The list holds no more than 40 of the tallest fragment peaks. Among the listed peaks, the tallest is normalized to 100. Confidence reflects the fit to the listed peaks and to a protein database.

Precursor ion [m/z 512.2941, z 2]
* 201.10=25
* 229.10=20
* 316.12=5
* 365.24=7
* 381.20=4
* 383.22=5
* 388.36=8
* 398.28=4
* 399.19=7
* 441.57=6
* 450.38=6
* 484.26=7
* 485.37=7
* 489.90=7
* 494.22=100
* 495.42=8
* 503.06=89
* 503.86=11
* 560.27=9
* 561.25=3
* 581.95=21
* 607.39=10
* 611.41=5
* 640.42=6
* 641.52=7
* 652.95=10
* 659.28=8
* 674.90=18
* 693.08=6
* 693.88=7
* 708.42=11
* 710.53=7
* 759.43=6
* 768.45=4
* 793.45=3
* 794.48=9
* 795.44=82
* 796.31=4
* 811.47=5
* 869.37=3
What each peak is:
y3 +PLK[+8.0142] 365.24
y4 +E 494.22
y5 +I 607.39
y6 +T 708.42
y7 +S 795.44
y7 2+ 398.28
b2 +DL 229.10
b3 +S 316.12
b6 +TIE 659.28
b8 +PL 869.37
b4-H2O 399.19
a2 201.10
prec-H2O 2+ 503.06
y7 13C 796.31
Sequence: DLSTIEPLK[+8.0142] (low, 50%) or DISTLEPLK[+8.0142] (low, 50%)
Precursor neutral mass: 1022.574 Da

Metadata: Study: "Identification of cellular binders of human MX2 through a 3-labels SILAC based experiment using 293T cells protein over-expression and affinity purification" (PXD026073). Sampled organism(s): Homo sapiens. The sample: strain: 293T; material: cell lysate; extract: streptavidin affinity purification. The proteins had been digested by trypsin. The instrument in this experiment was LTQ Orbitrap Velos. MS2 resolution: low (0.5 m/z tolerance).